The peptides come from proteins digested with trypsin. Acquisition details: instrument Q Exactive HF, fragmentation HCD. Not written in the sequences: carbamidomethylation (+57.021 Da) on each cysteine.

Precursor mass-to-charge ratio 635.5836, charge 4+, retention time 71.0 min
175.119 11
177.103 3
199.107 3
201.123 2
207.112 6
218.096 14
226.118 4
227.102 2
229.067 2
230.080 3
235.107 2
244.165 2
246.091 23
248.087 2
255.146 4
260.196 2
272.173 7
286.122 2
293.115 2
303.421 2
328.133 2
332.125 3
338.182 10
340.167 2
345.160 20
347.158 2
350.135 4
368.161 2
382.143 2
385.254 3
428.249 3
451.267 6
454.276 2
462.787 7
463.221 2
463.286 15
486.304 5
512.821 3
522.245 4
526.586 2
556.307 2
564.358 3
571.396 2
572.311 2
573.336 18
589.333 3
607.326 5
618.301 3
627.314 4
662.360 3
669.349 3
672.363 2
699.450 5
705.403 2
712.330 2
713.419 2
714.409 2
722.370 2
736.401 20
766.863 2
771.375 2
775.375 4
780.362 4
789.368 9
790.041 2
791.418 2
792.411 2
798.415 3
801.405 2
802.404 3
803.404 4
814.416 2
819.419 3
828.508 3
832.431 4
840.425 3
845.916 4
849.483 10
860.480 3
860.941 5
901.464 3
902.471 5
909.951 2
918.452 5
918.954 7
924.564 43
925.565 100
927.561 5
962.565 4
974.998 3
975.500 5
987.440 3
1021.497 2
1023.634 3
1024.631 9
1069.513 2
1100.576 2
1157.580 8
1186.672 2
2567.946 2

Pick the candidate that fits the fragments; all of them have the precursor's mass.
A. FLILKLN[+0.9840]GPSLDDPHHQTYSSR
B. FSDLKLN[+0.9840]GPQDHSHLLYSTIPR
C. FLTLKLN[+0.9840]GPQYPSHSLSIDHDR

Option B: FSDLKLN[+0.9840]GPQDHSHLLYSTIPR. Ion types: b and y; matched: 1 for A, 22 for B and 1 for C.

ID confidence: 99%
Peak assignments:
ion	m/z
y6	736.401
y5	573.336
y1	175.119
y7	849.483
internal-SHL	338.182
b14++	789.368
y2	272.173
y16++ iso1	918.954
internal-SHLL	451.267
a2	207.112
b16++	902.471
y4	486.304
y15++	860.941
y16++	918.452
y17++ iso1	975.500
b15++	845.916
b14-H2O++	780.362
b3	350.135
y8	962.565
y2-NH3	255.146
y14++	832.431
b7-NH3	802.404
b7	819.419
b3-H2O	332.125
y17++	974.998
y11++	662.360
y3	385.254
b7-H2O	801.405
b19-NH3++	1069.513
b14+++	526.586
y10	1186.672
b4	463.221
y16-NH3++	909.951
y5-NH3	556.307
b13-NH3++	712.330
b2	235.107